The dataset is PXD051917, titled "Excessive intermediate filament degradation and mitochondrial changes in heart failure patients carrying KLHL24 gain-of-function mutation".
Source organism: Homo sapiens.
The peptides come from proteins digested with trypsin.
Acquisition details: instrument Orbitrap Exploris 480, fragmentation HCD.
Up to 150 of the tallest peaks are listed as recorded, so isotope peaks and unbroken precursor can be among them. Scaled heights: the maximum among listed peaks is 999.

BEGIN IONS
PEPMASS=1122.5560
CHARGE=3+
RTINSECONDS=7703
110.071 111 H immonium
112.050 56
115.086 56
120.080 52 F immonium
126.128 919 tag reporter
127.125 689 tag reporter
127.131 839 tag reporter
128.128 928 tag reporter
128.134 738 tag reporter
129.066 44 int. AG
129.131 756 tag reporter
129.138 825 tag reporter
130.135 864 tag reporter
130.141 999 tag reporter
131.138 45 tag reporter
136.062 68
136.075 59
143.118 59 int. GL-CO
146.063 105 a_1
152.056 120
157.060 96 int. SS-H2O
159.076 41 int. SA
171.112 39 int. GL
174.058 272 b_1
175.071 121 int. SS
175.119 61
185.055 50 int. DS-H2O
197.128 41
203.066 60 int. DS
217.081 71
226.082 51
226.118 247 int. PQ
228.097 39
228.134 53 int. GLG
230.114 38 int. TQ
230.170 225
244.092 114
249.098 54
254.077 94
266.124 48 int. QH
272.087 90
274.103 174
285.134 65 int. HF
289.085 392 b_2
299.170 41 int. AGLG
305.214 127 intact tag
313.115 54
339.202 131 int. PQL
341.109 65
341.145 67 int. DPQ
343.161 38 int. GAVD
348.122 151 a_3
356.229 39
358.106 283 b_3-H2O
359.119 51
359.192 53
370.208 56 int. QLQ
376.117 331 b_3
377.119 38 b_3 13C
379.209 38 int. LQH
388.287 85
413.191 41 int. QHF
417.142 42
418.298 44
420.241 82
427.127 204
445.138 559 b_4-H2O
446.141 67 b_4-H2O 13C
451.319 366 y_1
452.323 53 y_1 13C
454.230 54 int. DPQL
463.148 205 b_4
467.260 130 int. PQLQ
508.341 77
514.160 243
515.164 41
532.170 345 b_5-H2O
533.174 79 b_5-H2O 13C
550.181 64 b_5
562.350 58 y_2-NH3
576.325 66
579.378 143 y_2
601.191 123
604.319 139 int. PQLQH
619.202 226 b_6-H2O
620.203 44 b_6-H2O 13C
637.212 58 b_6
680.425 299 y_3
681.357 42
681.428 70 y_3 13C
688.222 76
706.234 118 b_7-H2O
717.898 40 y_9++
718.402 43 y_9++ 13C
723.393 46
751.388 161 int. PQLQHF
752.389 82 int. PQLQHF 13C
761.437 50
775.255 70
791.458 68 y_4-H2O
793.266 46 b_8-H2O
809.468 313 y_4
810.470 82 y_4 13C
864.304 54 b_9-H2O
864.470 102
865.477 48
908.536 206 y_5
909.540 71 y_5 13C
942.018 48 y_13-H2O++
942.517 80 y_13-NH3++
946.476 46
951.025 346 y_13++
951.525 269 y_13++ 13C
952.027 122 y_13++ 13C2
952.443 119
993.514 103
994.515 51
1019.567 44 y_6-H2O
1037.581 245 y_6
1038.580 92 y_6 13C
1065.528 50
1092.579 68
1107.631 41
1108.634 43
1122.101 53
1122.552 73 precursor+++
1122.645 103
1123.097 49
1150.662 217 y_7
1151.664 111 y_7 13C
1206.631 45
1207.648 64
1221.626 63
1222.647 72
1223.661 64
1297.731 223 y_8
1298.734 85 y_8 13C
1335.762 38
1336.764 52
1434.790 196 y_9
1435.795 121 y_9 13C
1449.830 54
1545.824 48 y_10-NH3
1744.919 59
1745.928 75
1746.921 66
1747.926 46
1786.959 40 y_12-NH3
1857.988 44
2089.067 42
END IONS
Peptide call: (ac)-MDSSSSSSAAGLGAVDPQLQHFIEVETQK(tmtpro) - high, 99%
Mods: acetylation on the N-terminus and a TMTpro tag on K29
Calculated monoisotopic mass: 3364.6418 Da
Precursor error: +1.3 ppm
Share of listed intensity explained: 79%
Source protein: Mitochondrial import inner membrane translocase subunit Tim8 A (TIMM8A, O60220)
Position in protein: 1-29
Precursor neutral mass: 3364.646 Da